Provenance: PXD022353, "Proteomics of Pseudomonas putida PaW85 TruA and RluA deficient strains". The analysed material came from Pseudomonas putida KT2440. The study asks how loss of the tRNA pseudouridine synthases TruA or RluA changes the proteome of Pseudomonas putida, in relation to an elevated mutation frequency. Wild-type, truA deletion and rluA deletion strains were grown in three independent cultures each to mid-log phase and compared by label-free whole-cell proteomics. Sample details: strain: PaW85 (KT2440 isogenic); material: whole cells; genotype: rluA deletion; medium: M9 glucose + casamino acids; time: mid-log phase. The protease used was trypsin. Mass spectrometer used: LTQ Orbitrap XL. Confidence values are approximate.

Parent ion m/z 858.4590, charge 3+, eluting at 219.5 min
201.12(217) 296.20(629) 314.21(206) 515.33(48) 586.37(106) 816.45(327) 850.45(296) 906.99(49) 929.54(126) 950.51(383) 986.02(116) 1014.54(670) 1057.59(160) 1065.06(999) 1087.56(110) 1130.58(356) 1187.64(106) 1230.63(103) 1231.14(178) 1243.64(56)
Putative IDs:
  ISLMTGASLGNDLDKQLTEAGVLAR (0.99)
Error: +0.8 ppm | From protein: Propionyl-CoA:succinate CoA transferase (scpC, Q88RH5) | Protein's organism: Pseudomonas putida | Neutral mass: 2572.355 Da | Order taken from the database: G10-K15, T18-E19, G21-R25
Assigned peaks: 201.12: b(2); 296.20: b(3)-H2O; 314.21: b(3); 515.33: y(5); 586.37: y(6); 816.45: y(8); 850.45: y(16)++; 906.99: y(17)++; 929.54: y(9); 950.51: y(18)++; 986.02: y(19)++; 1014.54: y(20)++; 1057.59: y(10); 1065.06: y(21)++; 1130.58: y(22)++; 1230.63: y(24)++; 1231.14: y(24)++ iso1